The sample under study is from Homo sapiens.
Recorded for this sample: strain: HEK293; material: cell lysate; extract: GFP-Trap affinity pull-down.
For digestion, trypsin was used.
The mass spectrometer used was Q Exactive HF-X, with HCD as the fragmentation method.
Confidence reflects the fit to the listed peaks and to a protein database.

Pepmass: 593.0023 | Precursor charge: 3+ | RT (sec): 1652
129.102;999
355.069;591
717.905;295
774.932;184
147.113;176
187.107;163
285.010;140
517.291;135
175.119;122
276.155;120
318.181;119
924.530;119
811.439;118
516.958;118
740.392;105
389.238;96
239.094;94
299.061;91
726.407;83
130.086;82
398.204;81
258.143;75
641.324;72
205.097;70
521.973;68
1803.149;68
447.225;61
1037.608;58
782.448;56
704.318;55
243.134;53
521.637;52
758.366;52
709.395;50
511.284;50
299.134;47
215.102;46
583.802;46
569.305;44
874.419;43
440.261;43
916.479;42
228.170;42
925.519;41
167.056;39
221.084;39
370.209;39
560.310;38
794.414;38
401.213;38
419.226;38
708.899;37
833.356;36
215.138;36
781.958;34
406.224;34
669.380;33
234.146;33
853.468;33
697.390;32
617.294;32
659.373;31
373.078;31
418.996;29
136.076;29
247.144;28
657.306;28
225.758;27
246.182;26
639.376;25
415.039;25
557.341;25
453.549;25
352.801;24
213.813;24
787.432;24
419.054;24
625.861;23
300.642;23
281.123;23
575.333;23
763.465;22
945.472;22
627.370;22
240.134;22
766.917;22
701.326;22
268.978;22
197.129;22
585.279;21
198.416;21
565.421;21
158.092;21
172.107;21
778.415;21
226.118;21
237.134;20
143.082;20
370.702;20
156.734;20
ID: DVKPSNVLINKEGHVK (very strong, 99%)
Molecular formula: C78H133N23O24
Mass error: -2.4 ppm
Share of listed intensity explained: 47%
Bonds covered: 12 of 15
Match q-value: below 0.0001
Source protein: Dual specificity mitogen-activated protein kinase kinase 3 (MAP2K3, P46734)
Location: 190-205
Residues the ladder does not order: D1-V2, P4-S5, G13-H14
Peaks accounted for: y1-H2O 129.102, y13++ 717.905, y1 147.113, a2 187.107, y5-H2O++ 276.155, y8 924.530, y7 811.439, b7 740.392, y1-NH3 130.086, PSNV internal 398.204, b6 641.324, y14+++ isotope 521.973, y9 1037.608, y14+++ 521.637, y13-NH3++ 709.395, PSNVL internal 511.284, PSN internal 299.134, b2 215.102, y5 569.305, y4 440.261, y2-H2O 228.170, y7-NH3 794.414, y13-H2O++ 708.899, y14++ 781.958, y7++ 406.224, b12++ 669.380, b8 853.468, y6 697.390, y2 246.182, y11++ 625.861, PSN-H2O internal 281.123, b7++ 370.702